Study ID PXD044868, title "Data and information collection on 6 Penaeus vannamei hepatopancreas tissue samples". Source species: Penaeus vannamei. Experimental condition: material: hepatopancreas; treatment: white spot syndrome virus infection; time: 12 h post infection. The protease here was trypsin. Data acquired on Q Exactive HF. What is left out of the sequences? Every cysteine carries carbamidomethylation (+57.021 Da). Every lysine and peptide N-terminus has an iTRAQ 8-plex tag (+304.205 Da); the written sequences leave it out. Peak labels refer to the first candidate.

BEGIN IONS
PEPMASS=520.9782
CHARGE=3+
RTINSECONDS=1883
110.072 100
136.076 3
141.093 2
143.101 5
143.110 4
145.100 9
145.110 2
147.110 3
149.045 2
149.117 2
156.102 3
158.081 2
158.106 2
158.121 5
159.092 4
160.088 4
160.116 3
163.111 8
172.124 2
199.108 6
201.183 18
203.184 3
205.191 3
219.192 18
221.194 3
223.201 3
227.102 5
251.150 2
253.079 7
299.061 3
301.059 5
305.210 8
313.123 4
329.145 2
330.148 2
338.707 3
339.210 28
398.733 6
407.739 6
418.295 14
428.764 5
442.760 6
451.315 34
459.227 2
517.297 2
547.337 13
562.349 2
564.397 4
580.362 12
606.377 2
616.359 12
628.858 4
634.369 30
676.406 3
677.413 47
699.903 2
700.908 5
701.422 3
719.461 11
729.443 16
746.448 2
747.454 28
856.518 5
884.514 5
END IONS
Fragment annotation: {"451.315": "y1 +K", "580.362": "y2 +E", "677.413": "y3 +P", "339.210": "y3 2+", "407.739": "y4 2+ +H", "418.295": "b1 +L", "547.337": "b2 +E", "634.369": "b3 +S", "747.454": "b4 +L", "884.514": "b5 +H", "442.760": "b5 2+", "562.349": "y2-H2O", "398.733": "y4-H2O 2+", "616.359": "b3-H2O", "729.443": "b4-H2O", "606.377": "a3", "719.461": "a4", "856.518": "a5", "199.108": "int(PE-CO)", "227.102": "int(PE)", "251.150": "int(LH)", "110.072": "imm H", "305.210": "tag ion"}
Call: LESLHPEK
How sure: very high, 99%
Formula: C56[13C]14H117N17[15N]2O20; Error: -0.3 ppm; Measured neutral mass: 1559.913 Da; Order not fixed by the main ion series: none